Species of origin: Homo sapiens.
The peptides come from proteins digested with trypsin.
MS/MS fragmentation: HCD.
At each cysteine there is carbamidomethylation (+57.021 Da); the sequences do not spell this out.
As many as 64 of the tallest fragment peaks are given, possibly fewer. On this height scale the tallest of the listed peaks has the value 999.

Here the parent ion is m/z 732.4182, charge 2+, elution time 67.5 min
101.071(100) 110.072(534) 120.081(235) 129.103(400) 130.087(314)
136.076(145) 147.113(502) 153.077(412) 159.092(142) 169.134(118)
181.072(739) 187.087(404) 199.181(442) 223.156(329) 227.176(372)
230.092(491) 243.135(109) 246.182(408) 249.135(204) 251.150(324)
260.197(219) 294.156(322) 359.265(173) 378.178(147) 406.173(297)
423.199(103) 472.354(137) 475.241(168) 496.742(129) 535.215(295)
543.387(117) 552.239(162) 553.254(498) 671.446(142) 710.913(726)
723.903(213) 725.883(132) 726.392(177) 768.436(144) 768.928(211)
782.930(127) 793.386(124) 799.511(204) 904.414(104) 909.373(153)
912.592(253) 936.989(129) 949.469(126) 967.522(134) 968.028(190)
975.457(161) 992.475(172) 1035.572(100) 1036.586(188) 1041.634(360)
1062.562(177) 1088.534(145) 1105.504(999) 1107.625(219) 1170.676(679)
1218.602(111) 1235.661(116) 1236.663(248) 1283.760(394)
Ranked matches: {"[Carbamyl]-HIEELQQALIVK": "near certain"}
Theoretical neutral mass: 1462.8144 Da
Mass error: +5.1 ppm
Share of listed intensity explained: 50%
Bonds covered: 11 of 11
Protein match: Structural maintenance of chromosomes protein 5 (SMC5, Q8IY18)
Organism: Homo sapiens
Neutral mass: 1462.822 Da
Matched peaks:
ion	m/z
immonium Q	101.071
immonium H	110.072
y1-H2O	129.103
y1-NH3	130.087
y1	147.113
a1	153.077
b1	181.072
internal LI-CO	199.181
internal LI	227.176
internal IE	243.135
y2	246.182
b2	294.156
y3	359.265
b3	423.199
y4	472.354
b8++	496.742
y5	543.387
b4	552.239
y6	671.446
prec-NH3++	723.903
b6	793.386
y7	799.511
b7-NH3	904.414
y8	912.592
b8-NH3	975.457
b8	992.475
y9	1041.634
b9-NH3	1088.534
y10	1170.676
y11	1283.760